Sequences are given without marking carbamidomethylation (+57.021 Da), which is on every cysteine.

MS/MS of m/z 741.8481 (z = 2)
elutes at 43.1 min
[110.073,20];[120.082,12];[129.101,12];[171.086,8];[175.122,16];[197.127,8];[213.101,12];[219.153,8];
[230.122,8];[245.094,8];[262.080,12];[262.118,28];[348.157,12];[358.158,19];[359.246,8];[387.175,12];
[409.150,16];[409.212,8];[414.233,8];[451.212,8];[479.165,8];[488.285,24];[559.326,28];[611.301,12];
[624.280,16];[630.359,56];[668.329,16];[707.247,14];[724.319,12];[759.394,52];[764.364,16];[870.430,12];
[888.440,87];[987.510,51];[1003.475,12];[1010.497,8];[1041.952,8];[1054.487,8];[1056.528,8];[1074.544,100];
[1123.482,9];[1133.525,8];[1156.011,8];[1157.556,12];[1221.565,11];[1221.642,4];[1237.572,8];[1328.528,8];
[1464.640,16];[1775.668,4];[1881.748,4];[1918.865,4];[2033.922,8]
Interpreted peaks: y10 1074.544 | y8 888.440 | y6 630.359 | y7 759.394 | y9 987.510 | b2 262.118 | y5 559.326 | y4 488.285 | y1 175.122 | b3 409.150 | immonium F 120.082 | y11^2 611.301 | y8-18 870.430 | y11 1221.565 | b2-17 245.094 | y3 359.246 | b4-17 479.165 | y10-18 1056.528
Candidate sequences:
1. FNM[Oxidation]SVEEAAELAR (prob. 99%)
Calculated mass: 1481.6820 Da; Explained intensity: 60%; Bonds covered: 10 of 12; Neutral mass: 1481.682 Da; Order taken from the database: F1-N2, L11-A12

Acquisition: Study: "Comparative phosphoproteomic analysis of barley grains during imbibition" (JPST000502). Conditions of this sample: organism: Hordeum vulgare; strain: Golden Promise; material: embryo; extract: phosphopeptide enrichment (HAMMOC, titania). The enzyme used for digestion was trypsin. Note that the instrument was TripleTOF 5600.